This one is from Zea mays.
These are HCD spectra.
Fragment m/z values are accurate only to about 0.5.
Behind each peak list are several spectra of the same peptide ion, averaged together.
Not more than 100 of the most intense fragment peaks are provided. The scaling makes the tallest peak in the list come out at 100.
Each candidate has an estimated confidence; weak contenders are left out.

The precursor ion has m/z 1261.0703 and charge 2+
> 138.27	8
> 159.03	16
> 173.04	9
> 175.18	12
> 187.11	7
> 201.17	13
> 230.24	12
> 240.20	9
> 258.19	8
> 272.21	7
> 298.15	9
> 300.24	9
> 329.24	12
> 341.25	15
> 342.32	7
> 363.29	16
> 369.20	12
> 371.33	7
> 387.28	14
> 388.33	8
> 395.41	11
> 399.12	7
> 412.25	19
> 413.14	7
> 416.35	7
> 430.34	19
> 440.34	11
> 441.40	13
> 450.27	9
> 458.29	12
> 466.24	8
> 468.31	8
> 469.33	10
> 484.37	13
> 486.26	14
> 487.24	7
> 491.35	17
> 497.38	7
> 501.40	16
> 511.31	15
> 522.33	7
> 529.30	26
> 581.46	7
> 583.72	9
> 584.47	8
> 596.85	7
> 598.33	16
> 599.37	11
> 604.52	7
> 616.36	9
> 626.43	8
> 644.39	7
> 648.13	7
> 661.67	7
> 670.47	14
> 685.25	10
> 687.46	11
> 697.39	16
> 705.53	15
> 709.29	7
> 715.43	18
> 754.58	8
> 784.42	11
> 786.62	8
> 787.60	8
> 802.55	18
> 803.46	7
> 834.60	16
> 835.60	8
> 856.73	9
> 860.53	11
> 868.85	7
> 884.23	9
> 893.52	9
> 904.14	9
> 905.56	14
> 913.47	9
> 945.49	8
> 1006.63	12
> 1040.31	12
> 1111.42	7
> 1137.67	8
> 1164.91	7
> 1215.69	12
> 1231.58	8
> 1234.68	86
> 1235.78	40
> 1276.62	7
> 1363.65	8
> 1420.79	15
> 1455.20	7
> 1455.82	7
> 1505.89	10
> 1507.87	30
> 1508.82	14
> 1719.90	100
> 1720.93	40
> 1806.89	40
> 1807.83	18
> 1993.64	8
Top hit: AEVSAAWSPDSGEPMTAETIQGMR
Conf.: almost certain, 99%
Theoretical neutral mass: 2520.1261 Da | Cleavages seen: 20 of 23
Identified fragments: y1 (175.18), b2 (201.17), a3 (272.21), b3 (300.24), y3 (363.29), b4-H2O (369.20), b4 (387.28), a5 (430.34), b5-H2O (440.34), b5 (458.29), y4 (491.35), a6 (501.40), b6-H2O (511.31), b6 (529.30), y5 (604.52), a7 or y6-H2O (687.46), b7-H2O (697.39), y6 (705.53), b7 (715.43), y14^2 (754.58), b8-H2O (784.42), b8 (802.55), b8 iso1 (803.46), y7 (834.60), y7 iso1 (835.60), y16^2 (860.53), y17^2 (904.14), y8 (905.56), y9 (1006.63), y10 (1137.67), y11 (1234.68), y11 iso1 (1235.78), y12 (1363.65), y13 (1420.79), y14 (1507.87), y14 iso1 (1508.82), y16 (1719.90), y16 iso1 (1720.93), y17 (1806.89), y17 iso1 (1807.83)